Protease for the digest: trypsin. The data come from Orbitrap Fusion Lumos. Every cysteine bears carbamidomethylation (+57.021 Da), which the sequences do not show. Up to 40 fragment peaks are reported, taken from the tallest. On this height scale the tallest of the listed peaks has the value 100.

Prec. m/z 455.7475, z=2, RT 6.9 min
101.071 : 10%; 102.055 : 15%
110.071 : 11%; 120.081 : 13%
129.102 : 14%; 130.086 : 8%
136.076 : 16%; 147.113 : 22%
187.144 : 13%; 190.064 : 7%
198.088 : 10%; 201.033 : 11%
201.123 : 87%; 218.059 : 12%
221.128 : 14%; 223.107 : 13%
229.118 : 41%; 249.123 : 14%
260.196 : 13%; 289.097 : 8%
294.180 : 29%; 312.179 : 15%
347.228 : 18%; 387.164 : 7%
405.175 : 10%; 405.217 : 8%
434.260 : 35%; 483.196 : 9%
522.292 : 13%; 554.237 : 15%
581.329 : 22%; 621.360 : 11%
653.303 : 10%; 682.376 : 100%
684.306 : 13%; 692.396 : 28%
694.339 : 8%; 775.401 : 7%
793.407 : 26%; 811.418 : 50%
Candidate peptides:
#1 VETFSSLK [99%]
PTMs: none
Elemental formula: C41H67N9O14
Calculated monoisotopic mass: 909.4807 Da
Mass error: -0.3 ppm
Share of listed intensity explained: 63%
Backbone bonds with an ion: 7 of 7
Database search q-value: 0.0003
Measured neutral mass: 909.480 Da
Fragment assignments: 147.11 [y1] | 260.20 [y2] | 347.23 [y3] | 434.26 [y4] | 581.33 [y5] | 682.38 [y6] | 811.42 [y7] | 229.12 [b2] | 129.10 [y1-H2O] | 130.09 [y1-NH3] | 793.41 [y7-H2O] | 201.12 [a2] | 221.13 [int TF-CO] | 249.12 [int TF] | 102.06 [Imm-E] | 120.08 [Imm-F]